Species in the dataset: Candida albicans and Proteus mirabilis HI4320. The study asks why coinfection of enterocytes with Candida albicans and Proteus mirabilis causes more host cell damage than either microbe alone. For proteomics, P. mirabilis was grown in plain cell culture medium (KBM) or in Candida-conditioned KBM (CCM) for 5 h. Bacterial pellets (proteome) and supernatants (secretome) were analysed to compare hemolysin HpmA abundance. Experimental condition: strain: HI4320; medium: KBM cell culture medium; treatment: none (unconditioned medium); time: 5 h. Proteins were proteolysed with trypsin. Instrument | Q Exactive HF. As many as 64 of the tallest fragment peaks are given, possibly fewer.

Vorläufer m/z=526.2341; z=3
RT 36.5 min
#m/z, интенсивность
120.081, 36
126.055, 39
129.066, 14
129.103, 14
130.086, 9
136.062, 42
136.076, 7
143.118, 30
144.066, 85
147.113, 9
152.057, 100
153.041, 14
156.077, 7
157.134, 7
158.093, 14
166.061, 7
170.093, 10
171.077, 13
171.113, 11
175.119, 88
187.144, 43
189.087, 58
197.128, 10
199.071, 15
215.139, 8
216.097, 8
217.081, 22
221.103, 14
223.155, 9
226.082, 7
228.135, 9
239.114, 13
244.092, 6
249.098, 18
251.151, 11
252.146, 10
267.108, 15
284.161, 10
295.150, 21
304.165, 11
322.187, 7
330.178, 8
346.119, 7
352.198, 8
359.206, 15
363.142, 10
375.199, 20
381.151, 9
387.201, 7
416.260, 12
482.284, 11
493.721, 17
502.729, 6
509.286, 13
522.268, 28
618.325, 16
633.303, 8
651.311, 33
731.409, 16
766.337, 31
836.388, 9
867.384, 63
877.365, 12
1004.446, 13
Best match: DTINEHTDEFAER
How sure: high, 99%
Calculated monoisotopic mass: 1575.6801 Da; Precursor error: +0.2 ppm; Bonds covered: 9 of 12; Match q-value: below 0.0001; Taxon: Proteus mirabilis
Peak labels: 120.08 = Imm-F, 158.09 = y1-NH3, 175.12 = y1, 189.09 = a2, 199.07 = b2-H2O, 217.08 = b2, 304.17 = y2, 363.14 = int(NEH-H2O), 375.20 = y3, 381.15 = int(NEH), 493.72 = y8-H2O^2, 502.73 = y8^2, 522.27 = y4, 633.30 = y5-H2O, 651.31 = y5, 766.34 = y6, 867.38 = y7, 1004.45 = y8